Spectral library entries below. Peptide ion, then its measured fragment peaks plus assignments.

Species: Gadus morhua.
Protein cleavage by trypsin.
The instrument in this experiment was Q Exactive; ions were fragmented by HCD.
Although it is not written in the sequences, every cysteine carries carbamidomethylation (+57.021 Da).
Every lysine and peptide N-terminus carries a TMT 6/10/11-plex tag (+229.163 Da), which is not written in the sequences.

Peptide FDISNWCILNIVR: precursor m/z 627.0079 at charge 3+
110.0716 76
120.0810 286 imm. F
125.2785 110
132.0809 108
133.0430 145 imm. C(cam)
136.0757 103
159.0916 999 imm. W
175.1189 336 y1
184.0733 97
198.1175 81
228.1343 202 int LN
230.1702 452 intact tag
246.1271 114
248.1807 206
257.1608 98 y2-NH3
274.1872 79 y2
341.2181 154 int ILN
376.2753 152
377.2383 97 b1
387.2709 78 y3
484.2877 78 y4-NH3
489.3592 78
492.2654 640 b2
501.3142 308 y4
528.3340 116
554.2602 76
559.3282 111
605.3495 333 b3
614.3983 650 y5
658.3963 121
674.3710 135 b4-H2O
692.3814 290 b4
727.4825 519 y6
778.4300 139 a5
788.4132 99 b5-H2O
788.4534 127
806.4247 606 b5
887.5132 424 y7
932.4669 121
992.5048 76 b6
Reliability: near certain

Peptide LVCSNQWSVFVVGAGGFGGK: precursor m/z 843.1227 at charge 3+
120.0810 393 imm. F
125.2403 195
125.2783 168
125.2980 133
159.0917 631 imm. W
219.1491 139 int VF-CO
230.1702 445 intact tag
247.1442 154 int VF
248.1806 156
343.2539 101 b1
376.2755 341 y1
410.7306 96
433.2968 333 y2
442.3223 214 b2
466.2469 521
490.3186 875 y3
535.2684 190
559.2865 304
572.3970 223
593.7974 177
602.3533 208 b3
602.8021 153
637.3867 331 y4
643.3311 350
689.3854 129 b4
694.4086 504 y5
751.4301 967 y6
803.4284 313 b5
822.4673 271 y7
879.4886 836 y8
931.4868 999 b6
978.5568 389 y9
1057.5297 612
1077.6243 114 y10
1117.5653 195 b7
1186.5873 388 b8-H2O
1204.5983 205 b8
1285.6552 123 b9-H2O
1303.6646 171 b9
1450.7299 98 b10
Reliability: near certain